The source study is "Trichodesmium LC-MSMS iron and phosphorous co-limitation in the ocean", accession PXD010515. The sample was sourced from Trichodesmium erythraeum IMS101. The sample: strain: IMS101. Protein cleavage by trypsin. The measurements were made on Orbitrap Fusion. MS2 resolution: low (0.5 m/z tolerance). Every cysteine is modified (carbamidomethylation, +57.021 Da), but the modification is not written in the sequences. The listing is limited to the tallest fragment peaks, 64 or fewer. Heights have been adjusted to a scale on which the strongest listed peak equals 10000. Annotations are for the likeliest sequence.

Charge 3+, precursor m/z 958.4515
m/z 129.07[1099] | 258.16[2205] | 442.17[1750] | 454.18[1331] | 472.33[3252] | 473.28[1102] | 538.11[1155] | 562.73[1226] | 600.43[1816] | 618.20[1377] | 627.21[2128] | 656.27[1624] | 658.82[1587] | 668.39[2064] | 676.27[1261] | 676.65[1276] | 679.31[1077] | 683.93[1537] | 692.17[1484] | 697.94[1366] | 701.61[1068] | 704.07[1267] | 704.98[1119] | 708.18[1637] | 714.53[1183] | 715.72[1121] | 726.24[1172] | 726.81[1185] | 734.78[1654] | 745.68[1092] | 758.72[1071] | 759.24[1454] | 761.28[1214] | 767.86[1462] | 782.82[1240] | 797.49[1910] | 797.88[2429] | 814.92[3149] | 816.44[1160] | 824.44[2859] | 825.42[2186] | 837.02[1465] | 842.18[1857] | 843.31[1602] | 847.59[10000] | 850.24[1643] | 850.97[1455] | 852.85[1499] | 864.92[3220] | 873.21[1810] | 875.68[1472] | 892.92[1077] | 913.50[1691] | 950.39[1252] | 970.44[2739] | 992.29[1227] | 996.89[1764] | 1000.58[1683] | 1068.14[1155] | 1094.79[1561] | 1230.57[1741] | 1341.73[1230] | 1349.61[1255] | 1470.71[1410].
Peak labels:
y4	472.33
y5	600.43
y8	913.50
y9	1000.58
b6	656.27
b9	970.44
b14++	758.72
y1-H2O	129.07
y2-H2O	258.16
b7-NH3	726.24
b8-H2O or y7-H2O	824.44
y4 iso1	473.28
Possible identities:
#1 SSQSHESVQSESNEQTQSAELKPVEK	0.90
Mods: none
Chemical formula: C116H189N35O50
Calculated monoisotopic mass: 2872.3323 Da
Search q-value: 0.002
Protein match: Translation initiation factor IF-2 (infB, Q10XM3)
Location: 449-474
Taxon: Trichodesmium erythraeum
Measured neutral mass: 2872.333 Da
Order not shown by the fragments: S1-E6, S7-Q9, S10-E14, Q15-Q17, A19-L21, P23-K26